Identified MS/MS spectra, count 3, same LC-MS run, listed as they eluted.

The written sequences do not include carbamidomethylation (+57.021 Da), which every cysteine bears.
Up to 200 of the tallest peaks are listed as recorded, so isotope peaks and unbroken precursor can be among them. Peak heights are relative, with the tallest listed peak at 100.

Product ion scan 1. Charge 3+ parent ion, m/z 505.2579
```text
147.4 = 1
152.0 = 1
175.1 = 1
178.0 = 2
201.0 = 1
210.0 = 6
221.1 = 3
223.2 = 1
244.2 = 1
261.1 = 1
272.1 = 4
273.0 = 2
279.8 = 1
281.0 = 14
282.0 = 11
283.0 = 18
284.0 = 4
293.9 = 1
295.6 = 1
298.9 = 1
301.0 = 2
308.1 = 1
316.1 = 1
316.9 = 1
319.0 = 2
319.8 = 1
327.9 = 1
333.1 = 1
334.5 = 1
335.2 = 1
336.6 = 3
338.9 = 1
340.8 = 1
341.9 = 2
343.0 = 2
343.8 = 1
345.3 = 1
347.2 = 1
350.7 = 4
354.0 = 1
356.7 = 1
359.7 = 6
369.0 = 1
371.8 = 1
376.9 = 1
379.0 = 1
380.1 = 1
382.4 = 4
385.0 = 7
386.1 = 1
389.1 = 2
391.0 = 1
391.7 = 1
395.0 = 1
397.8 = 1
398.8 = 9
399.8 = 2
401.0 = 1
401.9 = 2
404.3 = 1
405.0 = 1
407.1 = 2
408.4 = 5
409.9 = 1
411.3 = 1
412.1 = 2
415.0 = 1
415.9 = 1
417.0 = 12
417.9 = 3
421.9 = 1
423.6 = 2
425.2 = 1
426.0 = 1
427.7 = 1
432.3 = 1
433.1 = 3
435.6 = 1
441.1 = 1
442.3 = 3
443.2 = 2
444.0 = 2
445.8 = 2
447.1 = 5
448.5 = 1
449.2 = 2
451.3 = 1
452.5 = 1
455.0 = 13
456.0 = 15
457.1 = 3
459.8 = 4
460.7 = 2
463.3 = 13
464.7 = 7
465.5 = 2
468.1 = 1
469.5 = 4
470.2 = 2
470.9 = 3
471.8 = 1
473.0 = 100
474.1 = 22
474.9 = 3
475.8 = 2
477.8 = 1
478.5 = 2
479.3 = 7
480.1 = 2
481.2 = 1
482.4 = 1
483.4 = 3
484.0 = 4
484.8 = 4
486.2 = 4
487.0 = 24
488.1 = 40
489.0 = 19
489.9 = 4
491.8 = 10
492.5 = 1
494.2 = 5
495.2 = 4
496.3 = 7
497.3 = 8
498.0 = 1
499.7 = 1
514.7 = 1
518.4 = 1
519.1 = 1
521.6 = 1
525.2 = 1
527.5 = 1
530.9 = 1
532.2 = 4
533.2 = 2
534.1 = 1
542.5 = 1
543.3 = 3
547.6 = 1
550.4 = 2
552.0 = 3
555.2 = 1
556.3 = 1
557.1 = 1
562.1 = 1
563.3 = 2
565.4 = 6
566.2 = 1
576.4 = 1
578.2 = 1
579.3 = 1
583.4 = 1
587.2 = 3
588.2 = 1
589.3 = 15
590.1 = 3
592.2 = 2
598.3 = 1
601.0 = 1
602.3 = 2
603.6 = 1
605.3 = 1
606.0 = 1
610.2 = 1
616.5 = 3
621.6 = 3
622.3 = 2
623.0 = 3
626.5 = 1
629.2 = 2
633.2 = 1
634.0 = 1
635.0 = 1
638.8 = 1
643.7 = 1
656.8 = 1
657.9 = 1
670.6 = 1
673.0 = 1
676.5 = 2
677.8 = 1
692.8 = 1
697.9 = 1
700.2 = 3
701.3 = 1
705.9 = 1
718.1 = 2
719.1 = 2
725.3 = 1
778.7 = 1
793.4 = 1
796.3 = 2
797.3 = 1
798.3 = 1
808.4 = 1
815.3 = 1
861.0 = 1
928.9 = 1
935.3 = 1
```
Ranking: {"HPMIPGYEGFLPR": "very likely, 90%"}
Intensity explained: 10%
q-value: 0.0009
Peak identities: 589.3 (y5+), 463.3 (b8++), 491.8 (b9++), 398.8 (b7++), 359.7 (y6++), 532.2 (y4+), 272.1 (y2+), 590.1 (y5+ M+1), 533.2 (y4+ M+1)

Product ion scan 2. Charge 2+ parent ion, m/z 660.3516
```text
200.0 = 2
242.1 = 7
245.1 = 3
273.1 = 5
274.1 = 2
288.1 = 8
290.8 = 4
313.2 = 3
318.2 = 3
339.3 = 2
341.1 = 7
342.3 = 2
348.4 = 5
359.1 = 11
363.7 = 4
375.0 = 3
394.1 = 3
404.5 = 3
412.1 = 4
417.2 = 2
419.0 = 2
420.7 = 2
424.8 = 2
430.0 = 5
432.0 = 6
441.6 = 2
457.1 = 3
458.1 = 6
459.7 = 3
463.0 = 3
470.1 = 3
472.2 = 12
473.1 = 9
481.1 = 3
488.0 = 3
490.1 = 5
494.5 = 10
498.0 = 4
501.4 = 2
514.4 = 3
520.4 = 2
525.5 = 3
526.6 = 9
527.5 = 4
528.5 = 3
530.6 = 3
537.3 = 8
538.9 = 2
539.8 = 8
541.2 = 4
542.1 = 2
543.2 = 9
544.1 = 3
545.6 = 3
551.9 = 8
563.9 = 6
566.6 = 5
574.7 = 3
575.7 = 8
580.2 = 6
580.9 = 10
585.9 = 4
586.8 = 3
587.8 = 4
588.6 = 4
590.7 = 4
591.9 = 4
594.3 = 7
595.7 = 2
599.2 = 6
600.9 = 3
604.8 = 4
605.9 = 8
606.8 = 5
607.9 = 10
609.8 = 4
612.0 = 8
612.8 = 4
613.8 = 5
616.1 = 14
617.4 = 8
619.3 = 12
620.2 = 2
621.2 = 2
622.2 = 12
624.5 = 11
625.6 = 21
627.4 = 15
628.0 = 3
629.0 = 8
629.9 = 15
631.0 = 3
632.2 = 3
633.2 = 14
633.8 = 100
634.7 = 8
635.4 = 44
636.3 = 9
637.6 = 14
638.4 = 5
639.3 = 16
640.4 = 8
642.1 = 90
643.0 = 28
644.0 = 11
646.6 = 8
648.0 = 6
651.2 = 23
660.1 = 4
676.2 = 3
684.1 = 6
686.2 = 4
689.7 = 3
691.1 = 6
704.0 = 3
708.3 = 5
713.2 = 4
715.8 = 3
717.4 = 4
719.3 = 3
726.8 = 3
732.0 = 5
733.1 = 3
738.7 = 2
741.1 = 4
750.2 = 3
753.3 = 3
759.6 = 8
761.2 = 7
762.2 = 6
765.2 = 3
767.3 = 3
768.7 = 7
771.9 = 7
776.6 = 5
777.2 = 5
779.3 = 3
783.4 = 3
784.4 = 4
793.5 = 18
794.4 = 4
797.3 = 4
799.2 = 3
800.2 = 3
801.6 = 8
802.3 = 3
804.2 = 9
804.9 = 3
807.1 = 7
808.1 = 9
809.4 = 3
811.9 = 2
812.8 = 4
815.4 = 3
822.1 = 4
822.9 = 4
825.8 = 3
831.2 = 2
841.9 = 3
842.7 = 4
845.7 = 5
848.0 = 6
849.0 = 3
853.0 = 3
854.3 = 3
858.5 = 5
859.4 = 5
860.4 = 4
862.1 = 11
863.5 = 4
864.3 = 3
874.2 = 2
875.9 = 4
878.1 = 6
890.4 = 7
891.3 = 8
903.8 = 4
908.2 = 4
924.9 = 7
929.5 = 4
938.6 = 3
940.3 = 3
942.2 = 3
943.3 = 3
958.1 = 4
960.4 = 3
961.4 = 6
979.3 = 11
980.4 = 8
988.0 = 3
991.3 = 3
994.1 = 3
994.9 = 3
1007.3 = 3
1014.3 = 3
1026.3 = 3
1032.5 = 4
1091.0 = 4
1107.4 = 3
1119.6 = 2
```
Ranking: {"EASAAEAFAIALR": "very likely, 90%"}
Intensity explained: 5%
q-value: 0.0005
From protein: T-complex protein 1 subunit beta (PIBRA_LOCUS9718, A0A9P0XG64)
Location: 433-445
Peak identities: 651.2 (parent-H2O++), 472.2 (y4+), 359.1 (b4+ or y3+), 543.2 (y5+), 777.2 (b8+), 412.1 (b5-H2O+), 544.1 (y5+ M+1), 1119.6 (y11+)

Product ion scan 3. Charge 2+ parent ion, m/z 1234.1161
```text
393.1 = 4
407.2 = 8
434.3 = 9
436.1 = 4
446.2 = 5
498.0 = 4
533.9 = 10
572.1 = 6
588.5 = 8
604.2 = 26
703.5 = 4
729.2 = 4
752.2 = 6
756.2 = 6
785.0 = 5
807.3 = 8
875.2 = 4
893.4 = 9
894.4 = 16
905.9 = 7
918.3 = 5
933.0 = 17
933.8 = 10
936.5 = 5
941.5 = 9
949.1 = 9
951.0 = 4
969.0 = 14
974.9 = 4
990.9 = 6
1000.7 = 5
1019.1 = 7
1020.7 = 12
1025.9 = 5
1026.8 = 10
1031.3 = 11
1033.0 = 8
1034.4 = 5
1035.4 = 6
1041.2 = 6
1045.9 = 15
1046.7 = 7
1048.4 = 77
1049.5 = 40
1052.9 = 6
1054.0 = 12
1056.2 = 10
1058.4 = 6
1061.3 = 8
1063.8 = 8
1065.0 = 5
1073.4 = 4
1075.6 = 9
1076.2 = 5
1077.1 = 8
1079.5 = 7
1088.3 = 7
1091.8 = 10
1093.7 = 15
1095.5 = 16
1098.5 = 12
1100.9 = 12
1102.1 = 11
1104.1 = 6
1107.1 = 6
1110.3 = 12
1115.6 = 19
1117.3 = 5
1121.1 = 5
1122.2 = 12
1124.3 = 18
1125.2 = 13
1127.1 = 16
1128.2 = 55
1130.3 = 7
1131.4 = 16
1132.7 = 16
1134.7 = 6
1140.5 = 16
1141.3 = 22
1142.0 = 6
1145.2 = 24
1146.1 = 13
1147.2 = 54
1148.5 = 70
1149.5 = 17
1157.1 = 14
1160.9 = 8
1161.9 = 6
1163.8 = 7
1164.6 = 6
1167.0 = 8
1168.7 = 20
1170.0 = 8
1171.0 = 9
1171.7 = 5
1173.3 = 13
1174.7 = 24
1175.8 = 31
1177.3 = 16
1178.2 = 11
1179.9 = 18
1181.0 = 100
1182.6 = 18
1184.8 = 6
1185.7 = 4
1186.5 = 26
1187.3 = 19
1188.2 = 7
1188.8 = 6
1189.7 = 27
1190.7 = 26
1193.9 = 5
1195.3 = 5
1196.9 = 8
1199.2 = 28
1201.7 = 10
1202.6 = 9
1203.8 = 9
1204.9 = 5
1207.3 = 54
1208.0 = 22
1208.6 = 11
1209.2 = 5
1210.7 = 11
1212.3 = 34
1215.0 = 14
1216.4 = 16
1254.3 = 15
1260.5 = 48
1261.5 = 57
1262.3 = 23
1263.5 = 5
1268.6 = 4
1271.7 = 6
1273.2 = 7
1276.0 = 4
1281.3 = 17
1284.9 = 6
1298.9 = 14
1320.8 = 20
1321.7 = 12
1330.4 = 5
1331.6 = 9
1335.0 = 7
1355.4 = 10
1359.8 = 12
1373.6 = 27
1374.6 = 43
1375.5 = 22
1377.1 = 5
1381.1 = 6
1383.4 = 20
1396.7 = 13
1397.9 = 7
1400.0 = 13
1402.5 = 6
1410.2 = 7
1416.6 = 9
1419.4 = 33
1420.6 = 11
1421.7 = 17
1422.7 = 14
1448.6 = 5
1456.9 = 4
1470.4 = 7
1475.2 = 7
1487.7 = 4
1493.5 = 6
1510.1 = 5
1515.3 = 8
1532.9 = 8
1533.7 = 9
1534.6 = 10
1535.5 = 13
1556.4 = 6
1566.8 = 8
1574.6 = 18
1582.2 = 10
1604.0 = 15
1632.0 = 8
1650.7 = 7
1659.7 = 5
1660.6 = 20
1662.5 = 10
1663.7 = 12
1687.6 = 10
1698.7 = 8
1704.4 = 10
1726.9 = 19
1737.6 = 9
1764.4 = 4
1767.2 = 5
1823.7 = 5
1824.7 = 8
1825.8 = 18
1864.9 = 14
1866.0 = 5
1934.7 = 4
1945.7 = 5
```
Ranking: {"AELACVYSSLILVDDDVAVTGEK": "very likely, 90%"}
Intensity explained: 17%
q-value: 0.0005
Peak identities: 1048.4 (y10+), 1147.2 (y11+), 1207.3 (b11+), 1260.5 (y12+), 1049.5 (y10+ M+1), 1419.4 (b13+), 1373.6 (y13+), 604.2 (y6+), 1660.6 (y16+), 894.4 (b8+), 1534.6 (b14+), 807.3 (b7+), 1130.3 (y11-NH3+), 1823.7 (y17+), 1076.2 (b10-H2O+), 1934.7 (b18+), 703.5 (y7+)

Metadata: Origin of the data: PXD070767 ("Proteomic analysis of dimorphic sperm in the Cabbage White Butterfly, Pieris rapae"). Source species: Pieris rapae rapae. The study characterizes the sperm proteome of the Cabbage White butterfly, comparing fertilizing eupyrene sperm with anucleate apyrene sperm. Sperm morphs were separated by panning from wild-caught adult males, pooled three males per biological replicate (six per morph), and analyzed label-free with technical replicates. Sample conditions: health: wild-caught adult male. Enzymatic digestion was performed using trypsin. Instrument used: Orbitrap Fusion Lumos. Fragmentation used: CID. Low-resolution MS/MS; allow 0.5 m/z on fragment masses.